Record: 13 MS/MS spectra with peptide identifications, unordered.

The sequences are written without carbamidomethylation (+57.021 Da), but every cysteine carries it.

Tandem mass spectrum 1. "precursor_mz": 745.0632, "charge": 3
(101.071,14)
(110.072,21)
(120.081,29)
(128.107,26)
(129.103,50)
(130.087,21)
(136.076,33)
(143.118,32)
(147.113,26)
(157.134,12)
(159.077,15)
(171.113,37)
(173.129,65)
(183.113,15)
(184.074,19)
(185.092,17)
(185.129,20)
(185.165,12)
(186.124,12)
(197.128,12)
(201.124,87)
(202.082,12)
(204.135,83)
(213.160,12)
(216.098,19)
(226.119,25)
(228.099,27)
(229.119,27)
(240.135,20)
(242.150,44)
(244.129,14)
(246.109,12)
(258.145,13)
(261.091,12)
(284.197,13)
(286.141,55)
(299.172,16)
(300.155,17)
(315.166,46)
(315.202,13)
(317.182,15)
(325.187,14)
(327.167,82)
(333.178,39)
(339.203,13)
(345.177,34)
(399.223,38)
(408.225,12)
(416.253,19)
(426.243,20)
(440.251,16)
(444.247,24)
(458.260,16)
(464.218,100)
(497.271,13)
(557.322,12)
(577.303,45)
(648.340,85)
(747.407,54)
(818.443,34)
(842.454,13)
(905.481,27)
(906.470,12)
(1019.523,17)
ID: VTGSVIGIDLGTTNSAVAIMEGK
Probability correct: 99%
Modifications: none
Backbone bonds with an ion: 15 of 22
Order not fixed by the main ion series: V1-T2, I6-D9, L10-T13
Annotation: y1 (147.113), y2 (204.135), y3 (333.178), y4 (464.218), y5 (577.303), y6 (648.340), y7 (747.407), y8 (818.443), y9 (905.481), y10 (1019.523), b2 (201.124), b3 (258.145), b4 (345.177), b5 (444.247), b9 (842.454), y1-H2O (129.103), y1-NH3 (130.087), y2-H2O (186.124), y3-H2O (315.166), b2-H2O (183.113), b3-H2O (240.135), b4-H2O (327.167), a2 (173.129), a4 (317.182), a5 (416.253), int(IG-CO) (143.118), int(AI-CO) (157.134), int(TG) (159.077), int(IG) (171.113), int(NS-H2O) (184.074), int(AI) (185.129), int(VI-CO) (185.165), int(NS) (202.082), int(VI) (213.160), int(TN) (216.098), int(GSV-H2O) (226.119), int(TGS-H2O) (228.099), int(ID) (229.119), int(AVA) (242.150), int(GSV) (244.129), int(TGS) (246.109), int(ME) (261.091), int(IGI) (284.197), int(GID) (286.141), int(IGID) (399.223)

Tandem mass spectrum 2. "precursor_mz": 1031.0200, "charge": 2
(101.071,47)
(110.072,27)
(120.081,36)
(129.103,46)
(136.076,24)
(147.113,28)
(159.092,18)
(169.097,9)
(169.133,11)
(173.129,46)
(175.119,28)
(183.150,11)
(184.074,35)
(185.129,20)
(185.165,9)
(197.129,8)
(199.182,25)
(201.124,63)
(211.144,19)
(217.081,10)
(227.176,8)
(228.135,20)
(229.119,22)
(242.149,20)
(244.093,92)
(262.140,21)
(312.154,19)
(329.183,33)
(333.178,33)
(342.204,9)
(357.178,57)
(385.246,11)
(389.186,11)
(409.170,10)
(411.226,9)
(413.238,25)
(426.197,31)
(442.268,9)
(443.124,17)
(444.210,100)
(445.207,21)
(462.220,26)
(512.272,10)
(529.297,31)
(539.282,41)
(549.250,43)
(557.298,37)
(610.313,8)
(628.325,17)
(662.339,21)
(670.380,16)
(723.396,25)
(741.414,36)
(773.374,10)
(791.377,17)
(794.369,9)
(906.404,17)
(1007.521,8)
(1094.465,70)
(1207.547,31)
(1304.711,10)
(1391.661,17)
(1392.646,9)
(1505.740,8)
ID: SLQDIIAILGMDELSEADK
Probability correct: 99%
Modifications: none
Backbone bonds with an ion: 16 of 18
Order not fixed by the main ion series: S1-L2, G10-M11
Annotation: y1 (147.113), y2 (262.140), y3 (333.178), y4 (462.220), y5 (549.250), y6 (662.339), y7 (791.377), y8 (906.404), y10 (1094.465), y11 (1207.547), y13 (1391.661), b2 (201.124), b3 (329.183), b4 (444.210), b5 (557.298), b6 (670.380), b7 (741.414), y1-H2O (129.103), y7-H2O (773.374), b3-NH3 (312.154), b4-H2O (426.197), b5-H2O (539.282), b7-H2O (723.396), a2 (173.129), a5 (529.297), int(IA) (185.129), int(II-CO) (199.182), int(SE) (217.081), int(II) (227.176), int(DI) (229.119), int(LQ) (242.149), int(QD) (244.093), int(DII) (342.204), int(LQD) (357.178), int(DIIA) (413.238), immonium Q (101.071)

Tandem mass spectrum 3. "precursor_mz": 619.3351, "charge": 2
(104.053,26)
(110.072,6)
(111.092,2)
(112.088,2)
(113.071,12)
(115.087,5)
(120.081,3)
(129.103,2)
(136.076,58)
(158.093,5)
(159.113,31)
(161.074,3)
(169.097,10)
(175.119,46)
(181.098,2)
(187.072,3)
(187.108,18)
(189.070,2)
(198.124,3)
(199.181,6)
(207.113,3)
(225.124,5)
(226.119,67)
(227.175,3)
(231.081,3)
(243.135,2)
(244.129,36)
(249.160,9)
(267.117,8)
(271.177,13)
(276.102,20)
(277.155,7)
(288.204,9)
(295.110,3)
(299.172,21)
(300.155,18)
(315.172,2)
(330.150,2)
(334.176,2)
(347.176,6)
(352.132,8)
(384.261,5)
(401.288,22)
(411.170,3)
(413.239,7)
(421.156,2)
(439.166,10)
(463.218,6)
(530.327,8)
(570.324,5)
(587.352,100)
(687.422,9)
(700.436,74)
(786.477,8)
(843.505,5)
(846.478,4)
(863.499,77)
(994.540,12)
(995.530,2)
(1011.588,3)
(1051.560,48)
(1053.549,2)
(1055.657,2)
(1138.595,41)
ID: VSGMYLGEILR
Probability correct: 99%
Modifications: none
Backbone bonds with an ion: 10 of 10
Order not fixed by the main ion series: none
Annotation: y1 (175.119), y2 (288.204), y3 (401.288), y4 (530.327), y5 (587.352), y6 (700.436), y7 (863.499), y8 (994.540), y9 (1051.560), y10 (1138.595), b2 (187.108), b3 (244.129), y1-NH3 (158.093), y2-NH3 (271.177), y3-NH3 (384.261), y5-NH3 (570.324), y7-NH3 (846.478), b2-H2O (169.097), b3-H2O (226.119), a2 (159.113), int(GM-CO) (161.074), int(GE) (187.072), int(GM) (189.070), int(IL-CO) (199.181), int(EI-H2O) (225.124), int(IL) (227.175), int(EI) (243.135), int(YL-CO) (249.160), int(MY-CO) (267.117), int(SGM) (276.102), int(YL) (277.155), int(MY) (295.110), int(LGE) (300.155), int(YLG) (334.176), int(GMY) (352.132), int(LGEI) (413.239), int(SGMY) (439.166), int(YLGE) (463.218), immonium M (104.053), immonium R-NH3 (112.088), immonium Y (136.076)

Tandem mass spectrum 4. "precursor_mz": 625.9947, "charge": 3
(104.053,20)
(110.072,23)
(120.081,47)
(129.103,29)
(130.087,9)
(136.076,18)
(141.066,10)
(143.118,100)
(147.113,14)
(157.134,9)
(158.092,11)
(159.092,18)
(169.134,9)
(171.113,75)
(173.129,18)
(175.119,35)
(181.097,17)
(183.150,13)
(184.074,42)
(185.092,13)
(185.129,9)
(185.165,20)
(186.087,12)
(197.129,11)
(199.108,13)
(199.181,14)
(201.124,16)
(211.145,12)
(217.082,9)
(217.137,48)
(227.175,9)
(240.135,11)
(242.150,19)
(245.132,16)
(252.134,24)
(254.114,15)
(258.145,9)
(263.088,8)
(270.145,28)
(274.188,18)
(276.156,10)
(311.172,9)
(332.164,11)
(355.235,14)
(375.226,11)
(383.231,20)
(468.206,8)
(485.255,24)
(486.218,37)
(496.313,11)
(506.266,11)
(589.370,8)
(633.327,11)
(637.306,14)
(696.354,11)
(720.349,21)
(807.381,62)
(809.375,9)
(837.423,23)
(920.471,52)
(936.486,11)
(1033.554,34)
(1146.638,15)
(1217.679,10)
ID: MLPSSVDPLVSLMMVEK
Probability correct: 99%
Modifications: none
Backbone bonds with an ion: 9 of 16
Order not fixed by the main ion series: M1-L2, P3-D7, P8-L9, S11-L12
Annotation: y1 (147.113), y2 (276.156), y3 (375.226), y4 (506.266), y5 (637.306), y7 (837.423), y8 (936.486), y10 (1146.638), b2 (245.132), y1-H2O (129.103), y1-NH3 (130.087), y2-H2O (258.145), a2 (217.137), immonium M (104.053)

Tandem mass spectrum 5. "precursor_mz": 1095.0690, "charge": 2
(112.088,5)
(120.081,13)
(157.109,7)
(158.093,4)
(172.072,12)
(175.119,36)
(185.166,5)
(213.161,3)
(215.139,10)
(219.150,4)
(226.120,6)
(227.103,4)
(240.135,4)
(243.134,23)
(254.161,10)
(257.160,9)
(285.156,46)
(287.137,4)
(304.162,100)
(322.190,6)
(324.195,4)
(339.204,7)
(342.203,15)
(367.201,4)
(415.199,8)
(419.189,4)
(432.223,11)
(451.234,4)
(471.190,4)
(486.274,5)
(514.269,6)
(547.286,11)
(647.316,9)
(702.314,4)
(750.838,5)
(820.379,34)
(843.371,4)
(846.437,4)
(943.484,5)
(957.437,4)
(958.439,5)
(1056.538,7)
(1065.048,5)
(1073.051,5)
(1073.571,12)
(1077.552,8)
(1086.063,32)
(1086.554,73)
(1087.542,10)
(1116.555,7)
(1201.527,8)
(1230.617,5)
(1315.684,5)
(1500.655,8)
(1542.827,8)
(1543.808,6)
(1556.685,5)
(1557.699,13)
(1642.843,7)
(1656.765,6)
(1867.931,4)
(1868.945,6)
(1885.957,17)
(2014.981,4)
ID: RPYTEGLGLENIGLEKDER
Probability correct: 99%
Modifications: none
Backbone bonds with an ion: 10 of 18
Order not fixed by the main ion series: R1-P2, Y3-E5, G6-G8, L9-E10, G13-E15
Annotation: y1 (175.119), y2 (304.162), y3 (419.189), y4 (547.286), y7 (846.437), y9 (1073.571), y11 (1315.684), y14 (1542.827), b2 (254.161), b5 (647.316), b10 (1116.555), b11 (1230.617), b15 (1642.843), b17 (1885.957), b17++ (943.484), b18 (2014.981), y1-H2O (157.109), y1-NH3 (158.093), y2-NH3 (287.137), y9-NH3 (1056.538), b17-H2O (1867.931), b17-NH3 (1868.945), prec-H2O++ (1086.063), prec-NH3++ (1086.554), int(LE-CO) (215.139), int(LE) (243.134), int(NIG) (285.156), immonium R-NH3 (112.088)

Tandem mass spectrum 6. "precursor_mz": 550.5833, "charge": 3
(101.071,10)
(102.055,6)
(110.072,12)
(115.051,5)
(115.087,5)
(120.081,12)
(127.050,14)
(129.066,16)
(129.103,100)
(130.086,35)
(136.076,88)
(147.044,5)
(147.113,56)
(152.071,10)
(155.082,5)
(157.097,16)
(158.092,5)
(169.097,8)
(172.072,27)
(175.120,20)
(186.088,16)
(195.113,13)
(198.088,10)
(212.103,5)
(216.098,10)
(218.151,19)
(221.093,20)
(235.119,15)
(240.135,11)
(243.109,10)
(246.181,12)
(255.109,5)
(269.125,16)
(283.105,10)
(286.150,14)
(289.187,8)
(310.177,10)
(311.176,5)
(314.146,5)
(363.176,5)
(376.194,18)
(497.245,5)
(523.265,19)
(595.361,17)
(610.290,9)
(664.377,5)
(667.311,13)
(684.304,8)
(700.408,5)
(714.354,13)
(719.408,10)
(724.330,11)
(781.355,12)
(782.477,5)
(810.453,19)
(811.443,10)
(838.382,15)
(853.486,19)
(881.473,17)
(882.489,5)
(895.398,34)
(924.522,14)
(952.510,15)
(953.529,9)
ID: GNAGAGAGAGAGGGGGSFSNR
Probability correct: 99%
Modifications: none
Backbone bonds with an ion: 12 of 20
Order not fixed by the main ion series: G1-N2, G4-G10, S19-N20
Annotation: y1 (175.120), y3 (376.194), y4 (523.265), y5 (610.290), y6 (667.311), y7 (724.330), y8 (781.355), y9 (838.382), y10 (895.398), b2 (172.072), b3 (243.109), b10 (684.304), y1-NH3 (158.092), b4-NH3 (283.105), int(GAG) (186.088), int(NAGA) (314.146), immonium F (120.081)

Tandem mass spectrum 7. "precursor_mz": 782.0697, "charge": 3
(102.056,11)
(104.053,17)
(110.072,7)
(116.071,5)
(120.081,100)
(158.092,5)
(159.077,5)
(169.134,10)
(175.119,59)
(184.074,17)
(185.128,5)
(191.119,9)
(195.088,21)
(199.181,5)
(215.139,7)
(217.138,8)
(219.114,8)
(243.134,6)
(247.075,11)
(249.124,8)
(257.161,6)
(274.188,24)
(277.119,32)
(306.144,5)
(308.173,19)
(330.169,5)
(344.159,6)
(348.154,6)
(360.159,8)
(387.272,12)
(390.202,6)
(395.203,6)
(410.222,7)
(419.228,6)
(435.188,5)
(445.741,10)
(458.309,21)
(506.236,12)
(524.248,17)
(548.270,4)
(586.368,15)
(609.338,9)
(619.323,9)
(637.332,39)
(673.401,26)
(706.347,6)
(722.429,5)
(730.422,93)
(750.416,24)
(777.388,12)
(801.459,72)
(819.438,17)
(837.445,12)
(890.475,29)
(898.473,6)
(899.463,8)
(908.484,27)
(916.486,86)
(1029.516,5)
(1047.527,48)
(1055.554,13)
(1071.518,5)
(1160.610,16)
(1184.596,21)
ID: GHLSEILSAFELMDAGSQALVR
Probability correct: 99%
Modifications: none
Backbone bonds with an ion: 20 of 21
Order not fixed by the main ion series: G1-H2
Annotation: y1 (175.119), y2 (274.188), y3 (387.272), y4 (458.309), y5 (586.368), y6 (673.401), y7 (730.422), y8 (801.459), y9 (916.486), y10 (1047.527), y11 (1160.610), b2 (195.088), b3 (308.173), b4 (395.203), b5 (524.248), b6 (637.332), b7 (750.416), b8 (837.445), b8++ (419.228), b9 (908.484), b10 (1055.554), b11 (1184.596), y1-NH3 (158.092), y2-NH3 (257.161), y9-H2O (898.473), y9-NH3 (899.463), y10-H2O (1029.516), b5-H2O (506.236), b6-H2O (619.323), b8-H2O (819.438), b8-H2O++ (410.222), b9-H2O (890.475), b9-H2O++ (445.741), a6 (609.338), int(SA) (159.077), int(AL) (185.128), int(AF-CO) (191.119), int(EI-CO) (215.139), int(AF) (219.114), int(EI) (243.134), int(MD) (247.075), int(FE-CO) (249.124), int(FE) (277.119), int(SAF) (306.144), int(LSE) (330.169), int(AGSQ) (344.159), int(AFE) (348.154), int(LMD) (360.159), int(FEL) (390.202), int(SAFE) (435.188), immonium E (102.056), immonium M (104.053), immonium H (110.072), immonium F (120.081)

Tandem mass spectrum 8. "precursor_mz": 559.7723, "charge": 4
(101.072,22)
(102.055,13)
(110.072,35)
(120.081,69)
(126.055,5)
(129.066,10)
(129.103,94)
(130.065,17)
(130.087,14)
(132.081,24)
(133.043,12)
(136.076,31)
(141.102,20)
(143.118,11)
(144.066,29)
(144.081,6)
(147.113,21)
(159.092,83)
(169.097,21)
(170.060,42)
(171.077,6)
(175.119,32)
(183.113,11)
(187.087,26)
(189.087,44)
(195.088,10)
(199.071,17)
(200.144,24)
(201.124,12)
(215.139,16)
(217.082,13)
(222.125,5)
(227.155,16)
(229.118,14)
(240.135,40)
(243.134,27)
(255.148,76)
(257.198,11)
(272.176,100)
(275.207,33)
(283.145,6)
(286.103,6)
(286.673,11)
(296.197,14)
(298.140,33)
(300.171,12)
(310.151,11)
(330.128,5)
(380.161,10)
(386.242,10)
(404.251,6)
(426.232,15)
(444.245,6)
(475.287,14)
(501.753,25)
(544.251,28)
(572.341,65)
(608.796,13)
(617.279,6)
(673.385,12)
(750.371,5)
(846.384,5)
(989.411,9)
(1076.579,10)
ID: WIDTSSEFGHGAFQTPAEKK
Probability correct: 90%
Modifications: none
Backbone bonds with an ion: 8 of 19
Order not fixed by the main ion series: W1-I2, D3-H10, G11-Q14
Annotation: y1 (147.113), y2 (275.207), y3 (404.251), y4 (475.287), y5 (572.341), y5++ (286.673), y6 (673.385), y10 (1076.579), b2 (300.171), y1-H2O (129.103), y1-NH3 (130.087), y2-H2O (257.198), y3-H2O (386.242), a2 (272.176), int(PAE) (298.140), int(PAEK) (426.232), immonium Q (101.072), immonium E (102.055), immonium H (110.072), immonium F (120.081), immonium W (159.092)

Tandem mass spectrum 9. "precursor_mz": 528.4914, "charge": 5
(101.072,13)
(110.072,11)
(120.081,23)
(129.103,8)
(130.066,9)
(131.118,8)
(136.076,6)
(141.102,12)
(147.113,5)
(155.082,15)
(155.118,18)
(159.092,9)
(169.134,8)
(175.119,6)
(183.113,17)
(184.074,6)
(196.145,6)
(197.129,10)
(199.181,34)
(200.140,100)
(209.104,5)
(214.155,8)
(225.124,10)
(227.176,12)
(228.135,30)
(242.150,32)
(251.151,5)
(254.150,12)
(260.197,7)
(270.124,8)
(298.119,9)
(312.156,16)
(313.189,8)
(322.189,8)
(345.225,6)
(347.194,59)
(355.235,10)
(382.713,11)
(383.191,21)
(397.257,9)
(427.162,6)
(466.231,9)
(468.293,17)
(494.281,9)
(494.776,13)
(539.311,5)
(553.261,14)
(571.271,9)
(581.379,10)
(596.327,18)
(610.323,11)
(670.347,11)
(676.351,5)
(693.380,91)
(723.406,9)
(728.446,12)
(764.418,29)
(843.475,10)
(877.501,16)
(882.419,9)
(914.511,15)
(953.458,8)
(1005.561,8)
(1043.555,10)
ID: NIPGVETSPVDALNLLQLAPGGHLGR
Probability correct: 90%
Modifications: none
Backbone bonds with an ion: 10 of 25
Order not fixed by the main ion series: N1-I2, P3-E6, T7-L16, G22-H23, L24-G25
Annotation: y1 (175.119), y3 (345.225), y5 (539.311), y6 (596.327), y7 (693.380), y7++ (347.194), y8 (764.418), y8++ (382.713), y9 (877.501), y10 (1005.561), b2 (228.135), b6 (610.323), y7-NH3 (676.351), y10-NH3++ (494.776), a2 (200.140), int(PG) (155.082), int(PV-CO) (169.134), int(PV) (197.129), int(LL-CO) (199.181), int(LQ-CO) (214.155), int(LL) (227.176), int(LQ) (242.150), int(HL) (251.151), int(PGV) (254.150), int(PVD) (312.156), int(QLA) (313.189), int(LLQ) (355.235), int(PGVE) (383.191), int(PGVETS) (571.271), immonium Q (101.072), immonium H (110.072)

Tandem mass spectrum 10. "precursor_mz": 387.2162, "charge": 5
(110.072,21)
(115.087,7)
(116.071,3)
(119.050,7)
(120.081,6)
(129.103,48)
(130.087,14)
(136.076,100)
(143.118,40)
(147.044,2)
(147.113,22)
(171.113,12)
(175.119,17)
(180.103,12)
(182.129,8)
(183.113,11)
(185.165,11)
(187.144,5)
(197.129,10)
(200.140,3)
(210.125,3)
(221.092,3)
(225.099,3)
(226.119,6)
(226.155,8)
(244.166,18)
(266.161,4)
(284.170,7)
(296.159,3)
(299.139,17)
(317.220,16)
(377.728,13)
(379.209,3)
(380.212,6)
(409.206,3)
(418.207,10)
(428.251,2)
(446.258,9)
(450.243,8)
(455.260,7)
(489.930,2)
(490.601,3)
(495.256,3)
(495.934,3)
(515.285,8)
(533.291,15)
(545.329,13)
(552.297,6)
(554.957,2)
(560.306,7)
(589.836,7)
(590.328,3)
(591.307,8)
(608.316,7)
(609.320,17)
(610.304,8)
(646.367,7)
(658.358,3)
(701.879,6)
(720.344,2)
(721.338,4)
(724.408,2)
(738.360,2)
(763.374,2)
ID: AVVLM[Oxidation]SHLGRPDGKPNPK
Probability correct: 99%
Modifications: oxidation on M5
Backbone bonds with an ion: 9 of 17
Order not fixed by the main ion series: A1-V2, L4-M5, G9-K14, P15-N16
Annotation: y1 (147.113), y2 (244.166), y4 (455.260), y10++ (533.291), y11++ (589.836), y12++ (658.358), y13++ (701.879), y15+++ (554.957), b2 (171.113), y1-H2O (129.103), y1-NH3 (130.087), y2-H2O (226.155), a2 (143.118), int(PDGKP) (495.256), immonium H (110.072)

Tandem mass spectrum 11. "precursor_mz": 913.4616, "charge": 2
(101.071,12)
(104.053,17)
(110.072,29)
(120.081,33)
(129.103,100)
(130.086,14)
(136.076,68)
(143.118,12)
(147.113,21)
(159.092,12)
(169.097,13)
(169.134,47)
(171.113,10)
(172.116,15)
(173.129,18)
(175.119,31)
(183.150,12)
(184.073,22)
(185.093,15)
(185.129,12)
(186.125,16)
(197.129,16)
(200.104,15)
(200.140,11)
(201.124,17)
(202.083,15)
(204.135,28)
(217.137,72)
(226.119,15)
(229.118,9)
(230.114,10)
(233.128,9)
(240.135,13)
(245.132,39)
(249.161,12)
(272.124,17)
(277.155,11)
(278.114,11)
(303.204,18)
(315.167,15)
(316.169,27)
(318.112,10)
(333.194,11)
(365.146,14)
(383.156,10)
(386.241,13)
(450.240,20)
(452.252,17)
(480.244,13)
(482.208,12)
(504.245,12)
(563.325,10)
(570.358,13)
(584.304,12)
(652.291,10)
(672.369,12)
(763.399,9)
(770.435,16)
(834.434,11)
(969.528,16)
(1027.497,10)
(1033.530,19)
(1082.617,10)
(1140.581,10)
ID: MLASNYLAQAEALM[Oxidation]VGK
Probability correct: 99%
Modifications: oxidation on M14
Backbone bonds with an ion: 10 of 16
Order not fixed by the main ion series: M1-L2, S4-L7, A8-Q9, E11-A12
Annotation: y1 (147.113), y2 (204.135), y3 (303.204), y4 (450.240), y5 (563.325), y7 (763.399), y8 (834.434), y10 (1033.530), b2 (245.132), b3 (316.169), y1-H2O (129.103), y1-NH3 (130.086), y2-H2O (186.125), y4-CH4SO (386.241), y6-CH4SO (570.358), y11-CH4SO (1082.617), a2 (217.137), int(AEA) (272.124), int(SNY) (365.146), immonium Q (101.071), immonium M (104.053), immonium Y (136.076)

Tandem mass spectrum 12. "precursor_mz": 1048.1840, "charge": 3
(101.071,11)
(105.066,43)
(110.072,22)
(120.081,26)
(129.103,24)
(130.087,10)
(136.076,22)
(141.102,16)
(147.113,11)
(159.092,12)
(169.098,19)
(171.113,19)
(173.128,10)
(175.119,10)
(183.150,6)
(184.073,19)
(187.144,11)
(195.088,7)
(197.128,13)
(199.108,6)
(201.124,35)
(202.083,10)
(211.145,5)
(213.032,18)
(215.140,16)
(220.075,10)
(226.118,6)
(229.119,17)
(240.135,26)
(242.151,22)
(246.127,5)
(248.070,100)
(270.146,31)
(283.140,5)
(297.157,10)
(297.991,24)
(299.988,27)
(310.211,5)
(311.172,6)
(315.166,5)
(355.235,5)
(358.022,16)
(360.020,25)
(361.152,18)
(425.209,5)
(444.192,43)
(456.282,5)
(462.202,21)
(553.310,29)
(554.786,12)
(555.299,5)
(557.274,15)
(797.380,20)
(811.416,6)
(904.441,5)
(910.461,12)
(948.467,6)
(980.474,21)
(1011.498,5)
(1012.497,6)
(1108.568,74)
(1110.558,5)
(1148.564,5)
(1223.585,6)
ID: SCLTIQLIQGHFLDEYDPTIEDSYRK as its M+1 isotope
Probability correct: 90%
Modifications: only the fixed ones
Backbone bonds with an ion: 9 of 25
Order not fixed by the main ion series: S1-C2, I5-Y16, P18-T19, E21-D22, S23-R25
Annotation: y1 (147.113), y4 (553.310), y6 (797.380), y7 (910.461), y9 (1108.568), y9++ (554.786), y10 (1223.585), b2 (248.070), b3 (361.152), b4 (462.202), y1-H2O (129.103), y1-NH3 (130.087), b4-H2O (444.192), b5-H2O (557.274), a2 (220.075), int(PT-CO) (171.113), int(LT-CO) (187.144), int(GH) (195.088), int(LT-H2O) (197.128), int(PT) (199.108), int(LD-CO) (201.124), int(LT) (215.140), int(LD) (229.119), int(IQ) (242.151), int(IQL) (355.235), int(LTIQ) (456.282), immonium Q (101.071), immonium H (110.072), immonium F (120.081), immonium Y (136.076)

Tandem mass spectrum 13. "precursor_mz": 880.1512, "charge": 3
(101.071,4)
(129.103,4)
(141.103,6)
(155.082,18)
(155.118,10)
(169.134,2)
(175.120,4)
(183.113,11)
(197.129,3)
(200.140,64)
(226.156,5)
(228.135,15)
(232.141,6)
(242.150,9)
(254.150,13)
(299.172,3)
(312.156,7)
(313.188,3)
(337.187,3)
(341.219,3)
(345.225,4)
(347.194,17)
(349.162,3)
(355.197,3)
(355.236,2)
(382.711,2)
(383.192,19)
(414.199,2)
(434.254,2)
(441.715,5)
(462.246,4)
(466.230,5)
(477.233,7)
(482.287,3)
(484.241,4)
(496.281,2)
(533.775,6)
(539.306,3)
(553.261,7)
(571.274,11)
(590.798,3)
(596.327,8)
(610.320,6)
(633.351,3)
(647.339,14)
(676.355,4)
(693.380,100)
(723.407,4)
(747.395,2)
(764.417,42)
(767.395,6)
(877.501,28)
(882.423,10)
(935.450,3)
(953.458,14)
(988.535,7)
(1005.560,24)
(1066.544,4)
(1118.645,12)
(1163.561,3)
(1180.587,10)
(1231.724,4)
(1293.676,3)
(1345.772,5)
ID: NIPGVETSPVDALNLLQLAPGGHLGR
Probability correct: 99%
Modifications: none
Backbone bonds with an ion: 16 of 25
Order not fixed by the main ion series: N1-I2, P3-E6, T7-A12
Annotation: y1 (175.120), y2 (232.141), y3 (345.225), y4 (482.287), y5 (539.306), y6 (596.327), y7 (693.380), y7++ (347.194), y8 (764.417), y8++ (382.711), y9 (877.501), y10 (1005.560), y11 (1118.645), y12 (1231.724), y13 (1345.772), b2 (228.135), b6 (610.320), b12 (1180.587), b13 (1293.676), y7-NH3 (676.355), y8-NH3 (747.395), y10-NH3 (988.535), b12-NH3 (1163.561), a2 (200.140), int(PG) (155.082), int(PV-CO) (169.134), int(PV) (197.129), int(LQ) (242.150), int(PGV) (254.150), int(ALN) (299.172), int(PVD) (312.156), int(QLA) (313.188), int(LNL) (341.219), int(PGGH) (349.162), int(LLQ) (355.236), int(PGVE) (383.192), int(DALN) (414.199), int(PGGHL) (462.246), int(PGVET) (484.241), int(PVDAL) (496.281), int(PGVETS) (571.274), immonium Q (101.071)

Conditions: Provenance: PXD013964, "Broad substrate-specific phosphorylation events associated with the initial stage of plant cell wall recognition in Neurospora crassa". Origin (species): Neurospora crassa. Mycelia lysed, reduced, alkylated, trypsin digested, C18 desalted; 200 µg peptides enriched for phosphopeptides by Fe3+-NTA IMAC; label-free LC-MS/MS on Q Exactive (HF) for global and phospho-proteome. The proteins were cleaved with trypsin.